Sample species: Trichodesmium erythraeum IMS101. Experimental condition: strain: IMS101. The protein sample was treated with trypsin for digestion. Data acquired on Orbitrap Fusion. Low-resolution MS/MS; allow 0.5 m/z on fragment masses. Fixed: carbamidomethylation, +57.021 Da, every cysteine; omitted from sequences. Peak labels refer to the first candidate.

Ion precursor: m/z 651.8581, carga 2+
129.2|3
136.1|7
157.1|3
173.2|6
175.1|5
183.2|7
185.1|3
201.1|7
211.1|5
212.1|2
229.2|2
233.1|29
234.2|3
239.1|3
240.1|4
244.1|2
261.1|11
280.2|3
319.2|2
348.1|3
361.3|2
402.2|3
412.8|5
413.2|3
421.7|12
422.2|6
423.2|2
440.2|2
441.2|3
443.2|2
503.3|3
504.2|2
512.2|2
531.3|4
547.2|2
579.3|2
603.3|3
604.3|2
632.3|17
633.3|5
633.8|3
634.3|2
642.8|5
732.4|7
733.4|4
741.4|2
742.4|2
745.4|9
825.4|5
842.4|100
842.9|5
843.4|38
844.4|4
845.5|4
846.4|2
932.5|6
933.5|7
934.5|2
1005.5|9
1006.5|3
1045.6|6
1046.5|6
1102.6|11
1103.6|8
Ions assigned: 175.1 [y(1) +R], 402.2 [y(3) +IN], 531.3 [y(4) +E], 632.3 [y(5) +T], 745.4 [y(6) +L], 842.4 [y(7) +P], 421.7 [y(7)++], 1005.5 [y(8) +Y], 503.3 [y(8)++], 1102.6 [y(9) +P], 201.1 [b(2) +IS], 157.1 [y(1)-H2O], 825.4 [y(7)-NH3], 183.2 [b(2)-H2O], 280.2 [b(3)-H2O], 443.2 [b(4)-H2O], 173.2 [a(2)], 642.8 [parent-H2O++], 136.1 [Y immonium], 633.3 [y(5) isotope], 1006.5 [y(8) isotope], 1103.6 [y(9) isotope]
Likeliest peptide: ISPYPLTEINR (near certain, 99%)
PTMs: none
Calculated mass: 1301.6980 Da
Precursor mass error: +2.8 ppm
Cleavages seen: 8 of 10
Neutral mass: 1301.702 Da
Order not shown by the fragments: I1-S2, I9-N10